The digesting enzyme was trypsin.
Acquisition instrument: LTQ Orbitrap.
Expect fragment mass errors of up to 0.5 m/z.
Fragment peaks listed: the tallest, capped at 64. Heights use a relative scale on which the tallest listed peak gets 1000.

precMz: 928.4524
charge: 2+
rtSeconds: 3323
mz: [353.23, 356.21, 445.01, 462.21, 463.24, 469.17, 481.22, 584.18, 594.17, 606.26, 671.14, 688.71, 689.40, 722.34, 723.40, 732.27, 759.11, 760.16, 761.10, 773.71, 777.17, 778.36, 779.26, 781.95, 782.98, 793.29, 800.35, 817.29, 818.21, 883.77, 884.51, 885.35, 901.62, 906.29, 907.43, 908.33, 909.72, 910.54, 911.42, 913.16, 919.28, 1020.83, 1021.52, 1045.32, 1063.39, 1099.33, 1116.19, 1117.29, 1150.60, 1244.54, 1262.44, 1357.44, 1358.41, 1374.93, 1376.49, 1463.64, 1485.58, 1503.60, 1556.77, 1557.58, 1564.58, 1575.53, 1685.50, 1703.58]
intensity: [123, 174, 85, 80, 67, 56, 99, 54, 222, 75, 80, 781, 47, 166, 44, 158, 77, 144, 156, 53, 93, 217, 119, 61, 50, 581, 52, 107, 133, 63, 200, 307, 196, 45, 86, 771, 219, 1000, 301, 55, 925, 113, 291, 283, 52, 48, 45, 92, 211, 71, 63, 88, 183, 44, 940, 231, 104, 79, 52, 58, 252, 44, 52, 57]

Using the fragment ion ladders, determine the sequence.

The precursor appears at m/z 928.4524 with charge 2+; its neutral mass is 1854.890 Da.

The y ladder begins at 19.018 (water plus a proton) and is read from the C-terminus:
y? 353.23: +334.21 = residues not identified by this step
y? 481.22: +127.99 = K/Q
y? 594.17: +112.95 = L/I
y? 722.34: +128.17 = K/Q
y? 793.29: +70.95 = A
y? 908.33: +115.04 = D
y? 1021.52: +113.19 = L/I
y? 1150.60: +129.08 = E
y? 1376.49: +225.89 = possibly E + P, or L/I + L/I (order not shown)
y? 1463.64: +87.15 = S
y? 1564.58: +100.94 = T
From the final y ion to the whole peptide (MH+): 291.32 = possibly C(+57.02) + M, or K/Q + Y (order not shown)

b series, N-terminal residue first, counted from a proton (1.007):
b? 1063.39: +1062.38 = residues not identified by this step
b? 1503.60: +440.21 = residues not identified by this step
b? 1703.58: +199.98 = possibly A + E, or L/I + S, or T + V (order not shown)
Subtracting water and the last b ion from MH+: 134.31 = residues not identified by this step

The steps fix [291.32]TS[225.89]ELDA(K/Q)L(K/Q)[199.98][134.31], where a mass stands for residues that they leave open. L is written for L/I.

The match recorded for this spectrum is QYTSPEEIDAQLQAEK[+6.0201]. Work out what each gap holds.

291.32 = QY (calculated 291.122)
225.89 = PE (calculated 226.095)
199.98 = AE (calculated 200.080)
134.31 = K[+6.0201] (calculated 134.115)
The whole peptide comes to 1854.894 Da, against 1854.890 measured.

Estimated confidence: high
Annotated peaks: 353.23 = y3, 481.22 = y4, 594.17 = y5, 722.34 = y6, 793.29 = y7, 908.33 = y8, 1021.52 = y9, 1150.60 = y10, 1376.49 = y12, 688.71 = y12(2+), 1463.64 = y13, 732.27 = y13(2+), 1564.58 = y14, 1063.39 = b9, 1503.60 = b13, 1703.58 = b15, 462.21 = b4-18, 817.29 = b7-18, 818.21 = b7-17, 1045.32 = b9-18, 1116.19 = b10-18, 1117.29 = b10-17, 1244.54 = b11-18, 1357.44 = b12-18, 1485.58 = b13-18, 1556.77 = b14-18, 1557.58 = b14-17, 1685.50 = b15-18, 1358.41 = b12-17 or y12-18, 919.28 = prec-18(2+), 723.40 = y6 M+1